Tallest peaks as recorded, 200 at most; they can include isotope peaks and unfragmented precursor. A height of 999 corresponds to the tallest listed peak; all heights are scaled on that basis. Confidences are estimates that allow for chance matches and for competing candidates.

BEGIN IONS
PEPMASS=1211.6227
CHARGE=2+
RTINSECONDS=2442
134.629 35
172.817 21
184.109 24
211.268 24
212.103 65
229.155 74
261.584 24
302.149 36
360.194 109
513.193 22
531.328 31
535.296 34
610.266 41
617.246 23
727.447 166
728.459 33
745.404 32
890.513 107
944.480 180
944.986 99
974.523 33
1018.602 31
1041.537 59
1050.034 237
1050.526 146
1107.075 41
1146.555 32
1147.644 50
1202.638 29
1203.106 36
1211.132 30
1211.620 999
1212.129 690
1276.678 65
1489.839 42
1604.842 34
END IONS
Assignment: (-17.03)-QVLPNPWDNVEEKYPVGSIVR (99%)
Mass error: -0.8 ppm; Explained intensity: 84%; Backbone bonds with an ion: 10 of 20; Neutral mass: 2421.231 Da; Residues the ladder does not order: Q1-L3, P4-N5, P6-W7, N9-V10, P15-V16, G17-R21
Annotated peaks:
* 1211.620 = parent(2+)
* 1212.129 = parent(2+) iso1
* 1050.034 = y18(2+)
* 944.480 = y16(2+)
* 727.447 = y7
* 360.194 = YPV internal
* 890.513 = y8
* 944.986 = y16(2+) iso1
* 1276.678 = y11
* 212.103 = PN internal
* 1041.537 = y18-NH3(2+)
* 1147.644 = y10
* 610.266 = PNPWD internal
* 1203.106 = parent-NH3(2+)
* 535.296 = b5
* 1604.842 = y14
* 745.404 = y13(2+)
* 1146.555 = b10
* 1018.602 = y9
* 531.328 = y5
* 1202.638 = parent-H2O(2+)
* 184.109 = PN-CO internal

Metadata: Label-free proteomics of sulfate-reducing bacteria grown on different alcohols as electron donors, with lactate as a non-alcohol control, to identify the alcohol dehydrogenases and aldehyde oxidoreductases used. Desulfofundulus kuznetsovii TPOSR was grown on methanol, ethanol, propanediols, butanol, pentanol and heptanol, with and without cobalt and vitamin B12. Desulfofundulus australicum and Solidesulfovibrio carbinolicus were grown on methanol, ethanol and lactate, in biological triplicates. Sample details: organism: Desulfofundulus kuznetsovii; strain: TPOSR; material: cells; genotype: wild type; treatment: electron donor: butanol; dose: 5 mM; medium: sulfate basal medium with cobalt and vitamin B12; time: mid-exponential phase; setting: 55 °C. Proteins were subjected to digestion with trypsin. Acquisition: HCD on Orbitrap Exploris 480.